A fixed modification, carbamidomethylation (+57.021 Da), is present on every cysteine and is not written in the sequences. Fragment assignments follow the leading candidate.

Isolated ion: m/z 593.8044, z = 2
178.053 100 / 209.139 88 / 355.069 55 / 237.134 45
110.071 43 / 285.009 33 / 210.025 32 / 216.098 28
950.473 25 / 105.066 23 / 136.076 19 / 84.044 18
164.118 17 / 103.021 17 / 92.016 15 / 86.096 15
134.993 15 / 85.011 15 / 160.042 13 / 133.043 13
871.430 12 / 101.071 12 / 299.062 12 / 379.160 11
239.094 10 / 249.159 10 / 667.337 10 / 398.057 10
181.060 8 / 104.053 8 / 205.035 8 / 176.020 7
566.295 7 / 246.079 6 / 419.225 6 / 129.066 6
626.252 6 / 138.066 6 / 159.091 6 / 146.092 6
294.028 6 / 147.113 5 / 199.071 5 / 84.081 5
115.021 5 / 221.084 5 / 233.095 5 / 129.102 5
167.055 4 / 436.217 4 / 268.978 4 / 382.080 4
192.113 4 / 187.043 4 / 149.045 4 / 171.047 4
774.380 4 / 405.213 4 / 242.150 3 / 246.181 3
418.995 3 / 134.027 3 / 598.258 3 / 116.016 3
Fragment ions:
m/z 84.081: immonium K-NH3
m/z 110.071: immonium H
m/z 129.102: y1-H2O
m/z 147.113: y1
m/z 159.091: immonium W
m/z 209.139: a2
m/z 216.098: int. GGT
m/z 237.134: b2
m/z 419.225: y5
m/z 566.295: y6
m/z 667.337: y7
m/z 950.473: y9
Assignment: HVPWTFGGGTK (0.80); else something else (0.20)

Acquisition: Sample: Mus musculus. The sample: strain: C57BL/6J; material: testis; time: 8 weeks of age; extract: calmodulin immunoprecipitation eluate. The proteins had been digested by trypsin. What were the spectra measured on? Q Exactive HF. The peak lists were processed by MaxQuant, which moves fragments of known charge to their 1+ m/z.